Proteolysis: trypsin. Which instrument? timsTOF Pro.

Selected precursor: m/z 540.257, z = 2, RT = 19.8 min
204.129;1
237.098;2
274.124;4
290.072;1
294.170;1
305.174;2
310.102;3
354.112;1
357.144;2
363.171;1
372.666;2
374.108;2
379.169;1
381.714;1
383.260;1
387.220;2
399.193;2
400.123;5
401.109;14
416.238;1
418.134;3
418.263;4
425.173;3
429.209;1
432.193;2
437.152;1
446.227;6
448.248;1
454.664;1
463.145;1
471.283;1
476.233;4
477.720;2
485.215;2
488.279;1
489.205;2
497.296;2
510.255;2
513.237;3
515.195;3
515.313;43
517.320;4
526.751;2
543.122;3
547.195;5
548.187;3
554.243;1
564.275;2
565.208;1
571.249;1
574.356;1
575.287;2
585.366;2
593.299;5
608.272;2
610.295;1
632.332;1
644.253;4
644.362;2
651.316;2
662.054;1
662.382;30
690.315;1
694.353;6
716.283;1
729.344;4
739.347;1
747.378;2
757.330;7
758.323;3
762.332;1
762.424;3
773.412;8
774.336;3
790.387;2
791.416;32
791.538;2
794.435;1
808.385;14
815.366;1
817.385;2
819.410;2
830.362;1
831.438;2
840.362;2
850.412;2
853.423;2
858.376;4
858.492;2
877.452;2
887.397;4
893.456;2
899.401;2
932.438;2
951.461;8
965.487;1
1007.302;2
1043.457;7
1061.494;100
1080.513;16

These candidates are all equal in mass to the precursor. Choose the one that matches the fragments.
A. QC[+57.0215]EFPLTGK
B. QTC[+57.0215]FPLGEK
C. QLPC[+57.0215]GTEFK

A: QC[+57.0215]EFPLTGK.

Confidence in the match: secure, 99%
Annotated peaks: 204.129 y2; 305.174 y3; 418.263 y4; 515.313 y5; 662.382 y6; 791.416 y7; 951.461 y8; 476.233 y8++; 418.134 b3; 565.208 b4; 497.296 y5-H2O; 644.362 y6-H2O; 773.412 y7-H2O; 387.220 y7-H2O++; 400.123 b3-H2O; 401.109 b3-NH3; 547.195 b4-H2O; 548.187 b4-NH3; 644.253 b5-H2O; 757.330 b6-H2O; 758.323 b6-NH3; 858.376 b7-H2O